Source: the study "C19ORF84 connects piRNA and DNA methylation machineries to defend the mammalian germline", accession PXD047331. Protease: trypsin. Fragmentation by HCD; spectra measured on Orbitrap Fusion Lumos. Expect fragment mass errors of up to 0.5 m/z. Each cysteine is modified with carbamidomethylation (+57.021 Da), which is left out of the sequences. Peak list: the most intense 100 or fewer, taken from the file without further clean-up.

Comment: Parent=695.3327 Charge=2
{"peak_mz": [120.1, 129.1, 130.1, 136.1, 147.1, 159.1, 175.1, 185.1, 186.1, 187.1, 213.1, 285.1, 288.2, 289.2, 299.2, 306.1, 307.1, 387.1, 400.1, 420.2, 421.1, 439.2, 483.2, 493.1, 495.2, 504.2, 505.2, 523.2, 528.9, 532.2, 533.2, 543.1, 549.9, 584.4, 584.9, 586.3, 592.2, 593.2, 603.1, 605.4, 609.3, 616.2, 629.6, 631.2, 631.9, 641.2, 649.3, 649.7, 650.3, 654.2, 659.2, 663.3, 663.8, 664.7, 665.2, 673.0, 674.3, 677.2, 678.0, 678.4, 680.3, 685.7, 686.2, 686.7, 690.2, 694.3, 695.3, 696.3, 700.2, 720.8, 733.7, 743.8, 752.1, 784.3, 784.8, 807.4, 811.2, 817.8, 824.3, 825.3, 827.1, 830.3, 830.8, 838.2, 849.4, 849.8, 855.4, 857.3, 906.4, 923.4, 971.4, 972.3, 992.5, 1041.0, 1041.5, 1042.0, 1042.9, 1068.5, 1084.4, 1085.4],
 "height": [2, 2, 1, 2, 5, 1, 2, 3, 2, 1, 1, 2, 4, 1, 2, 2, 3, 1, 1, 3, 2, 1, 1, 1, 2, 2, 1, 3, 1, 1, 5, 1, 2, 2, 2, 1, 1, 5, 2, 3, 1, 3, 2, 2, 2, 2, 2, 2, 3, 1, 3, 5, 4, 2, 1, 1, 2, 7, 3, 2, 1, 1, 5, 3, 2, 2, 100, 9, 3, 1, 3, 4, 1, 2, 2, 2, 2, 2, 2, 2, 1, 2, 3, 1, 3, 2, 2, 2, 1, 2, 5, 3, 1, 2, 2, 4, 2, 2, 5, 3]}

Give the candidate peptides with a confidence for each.
TGM(+15.99)LM(+15.99)QYLLCK (prob. 0.99)

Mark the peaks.
136.1 is imm Y | 147.1 is y1 | 159.1 is b2 | 306.1 is b3 | 307.1 is y2 | 420.2 is y3 | 533.2 is y4 | 616.2 is y9++ | 686.2 is p-H2O++ | 824.3 is y6 | 857.3 is b7 | 971.4 is y7 | 972.3 is y7 M+1 | 1084.4 is y8 | 1085.4 is y8 M+1

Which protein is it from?
Melanoma-associated antigen B4 (Mageb4, A2A9R3), residues 115 to 125.

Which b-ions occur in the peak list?
b2, b3 and b7.

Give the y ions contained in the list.
y1, y2, y3, y4, y6, y7, y8 and y9.